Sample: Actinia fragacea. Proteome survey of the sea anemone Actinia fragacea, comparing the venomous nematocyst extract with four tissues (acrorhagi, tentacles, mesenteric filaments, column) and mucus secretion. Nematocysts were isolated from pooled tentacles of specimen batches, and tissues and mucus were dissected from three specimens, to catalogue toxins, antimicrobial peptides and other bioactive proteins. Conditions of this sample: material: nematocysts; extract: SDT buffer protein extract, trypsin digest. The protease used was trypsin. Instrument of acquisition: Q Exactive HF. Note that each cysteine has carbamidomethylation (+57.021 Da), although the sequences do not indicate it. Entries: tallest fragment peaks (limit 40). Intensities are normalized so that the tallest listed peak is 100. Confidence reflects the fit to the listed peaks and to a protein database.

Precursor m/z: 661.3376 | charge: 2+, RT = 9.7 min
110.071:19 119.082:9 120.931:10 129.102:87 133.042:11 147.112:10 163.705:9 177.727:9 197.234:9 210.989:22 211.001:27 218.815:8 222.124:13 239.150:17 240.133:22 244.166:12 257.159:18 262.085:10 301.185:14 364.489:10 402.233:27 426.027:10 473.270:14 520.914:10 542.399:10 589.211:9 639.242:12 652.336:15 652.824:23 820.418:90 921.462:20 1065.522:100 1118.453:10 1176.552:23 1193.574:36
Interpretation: KQGSTPSYATGPK, highly likely, 90%
PTMs: none
Elemental formula: C57H92N16O20
Calculated mass: 1320.6674 Da
Explained intensity: 70%
Bonds covered: 9 of 12
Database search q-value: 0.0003
From protein: Metalloendopeptidase (LOC116288656, A0A6P8H7W8)
Protein positions: 639-651
Order not shown by the fragments: G3-S4, P6-Y8
Fragment ions: 129.102 is y1-H2O, 147.112 is y1, 239.150 is b2-H2O, 240.133 is b2-NH3, 244.166 is y2, 257.159 is b2, 301.185 is y3, 402.233 is y4, 473.270 is y5, 652.336 is precursor-H2O^2, 652.824 is precursor-NH3^2, 820.418 is y8, 921.462 is y9, 1065.522 is y11, 1176.552 is y12-NH3, 1193.574 is y12